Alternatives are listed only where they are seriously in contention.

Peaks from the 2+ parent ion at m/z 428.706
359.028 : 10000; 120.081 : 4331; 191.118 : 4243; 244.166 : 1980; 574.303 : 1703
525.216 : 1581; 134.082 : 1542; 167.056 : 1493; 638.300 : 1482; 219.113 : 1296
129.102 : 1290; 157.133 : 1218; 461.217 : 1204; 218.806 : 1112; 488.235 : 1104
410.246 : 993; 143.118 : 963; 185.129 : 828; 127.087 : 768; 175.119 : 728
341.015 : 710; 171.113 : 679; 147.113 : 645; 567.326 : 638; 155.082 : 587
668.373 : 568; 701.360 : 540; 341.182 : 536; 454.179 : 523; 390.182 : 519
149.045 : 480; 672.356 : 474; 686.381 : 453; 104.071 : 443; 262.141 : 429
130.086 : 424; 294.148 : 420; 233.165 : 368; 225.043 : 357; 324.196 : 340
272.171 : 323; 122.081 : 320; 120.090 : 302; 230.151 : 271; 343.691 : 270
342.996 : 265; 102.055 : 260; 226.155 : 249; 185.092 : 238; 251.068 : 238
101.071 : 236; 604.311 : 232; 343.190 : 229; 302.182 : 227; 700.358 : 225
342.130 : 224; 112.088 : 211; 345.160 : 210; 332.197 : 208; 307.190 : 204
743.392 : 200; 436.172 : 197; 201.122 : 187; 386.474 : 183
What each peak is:
120.08  immonium F
129.10  y1-H2O
130.09  y1-NH3
147.11  y1
191.12  a2
219.11  b2
230.15  y2-CH4SO
294.15  y2
332.20  b3
345.16  int LAC(+57.02)
390.18  y3-CH4SO
454.18  y3
461.22  y4-CH4SO
525.22  y4
574.30  y5-CH4SO
638.30  y5
Suggested sequence: AFLAC(+57.02)M(+15.99)K
Assignment confidence: 99%
Alternatives: nothing close
PTMs: carbamidomethylation on C5 and oxidation on M6
Chemical formula: C37H61N9O10S2
Intensity explained: 37%
Bond coverage: 5 of 6
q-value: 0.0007
From protein: Constitutive coactivator of PPAR-gamma-like protein 2 (FAM120C, Q9NX05)
Organism: Homo sapiens
Order not shown by the fragments: A1-F2

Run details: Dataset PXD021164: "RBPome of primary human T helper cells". Sampled organism(s): Homo sapiens. Sample details: material: induced regulatory CD4+ T cells; treatment: UV crosslinking; extract: oligo-dT RNA interactome capture eluate, RNase treated. Proteolysis: trypsin. For these measurements the instrument was Q Exactive HF and fragmentation was done by HCD.